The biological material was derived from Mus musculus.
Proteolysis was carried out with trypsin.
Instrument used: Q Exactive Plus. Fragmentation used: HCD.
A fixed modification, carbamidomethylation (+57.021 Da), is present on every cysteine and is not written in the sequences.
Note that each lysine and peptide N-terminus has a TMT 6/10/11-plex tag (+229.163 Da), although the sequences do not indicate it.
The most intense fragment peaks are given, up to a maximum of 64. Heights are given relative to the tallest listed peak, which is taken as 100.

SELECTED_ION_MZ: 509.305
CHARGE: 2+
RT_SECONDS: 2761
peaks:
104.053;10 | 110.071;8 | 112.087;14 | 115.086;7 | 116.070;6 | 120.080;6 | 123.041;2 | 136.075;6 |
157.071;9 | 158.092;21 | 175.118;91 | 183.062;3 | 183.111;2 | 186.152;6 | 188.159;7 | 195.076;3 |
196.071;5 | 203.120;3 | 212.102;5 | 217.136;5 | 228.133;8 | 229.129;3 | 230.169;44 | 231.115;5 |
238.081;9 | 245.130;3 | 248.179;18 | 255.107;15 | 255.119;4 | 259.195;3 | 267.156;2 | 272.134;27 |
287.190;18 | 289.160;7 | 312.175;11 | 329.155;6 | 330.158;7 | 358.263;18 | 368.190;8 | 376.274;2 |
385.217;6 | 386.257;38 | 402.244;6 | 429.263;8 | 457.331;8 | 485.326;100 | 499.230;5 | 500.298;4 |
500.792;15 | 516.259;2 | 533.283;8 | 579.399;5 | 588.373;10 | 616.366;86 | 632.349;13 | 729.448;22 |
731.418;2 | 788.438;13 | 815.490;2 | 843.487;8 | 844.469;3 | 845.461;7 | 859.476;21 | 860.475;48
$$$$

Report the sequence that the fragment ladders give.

Given a precursor m/z of 509.305 and a charge of 2+, the neutral mass equals 1016.595 Da.

The y ions, taken from the C-terminus, build up from water plus a proton (19.018):
y1 175.118: +156.100 = R
y2 289.160: +114.042 = N
y3 402.244: +113.084 = L/I
y4 533.283: +131.039 = M
y5 632.349: +99.066 = V
y6 731.418: +99.069 = V
Last y ion to whole peptide (MH+): 286.18 = G with the terminal +229.16

The b series goes from the N-terminus, and its starting value is a proton (1.007):
b1 287.190: +286.183 = G with the terminal +229.16
b2 386.257: +99.067 = V
b3 485.326: +99.069 = V
b4 616.366: +131.040 = M
b5 729.448: +113.082 = L/I
b6 843.487: +114.039 = N
The last b ion falls 156.11 short of MH+ minus water, which corresponds to R

The peptide comes out as GVVMLNR, calculated mass 1016.600 Da. The masses do not tell L from I, so that choice is not read from the ladders.

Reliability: confident, 99%
Identified fragments:
m/z 175.118: y1
m/z 289.160: y2
m/z 402.244: y3
m/z 533.283: y4
m/z 632.349: y5
m/z 731.418: y6
m/z 287.190: b1
m/z 386.257: b2
m/z 485.326: b3
m/z 616.366: b4
m/z 729.448: b5
m/z 843.487: b6
m/z 158.092: y1-17
m/z 272.134: y2-17
m/z 385.217: y3-17
m/z 516.259: y4-17
m/z 259.195: a1
m/z 358.263: a2
m/z 457.331: a3
m/z 588.373: a4
m/z 815.490: a6
m/z 500.298: prec-18^2
m/z 500.792: prec-17^2
m/z 203.120: int VM-28
m/z 217.136: int ML-28
m/z 228.133: int LN
m/z 231.115: int VM
m/z 245.130: int ML
m/z 104.053: imm(M)
m/z 112.087: imm(R-17)
m/z 230.169: cleaved tag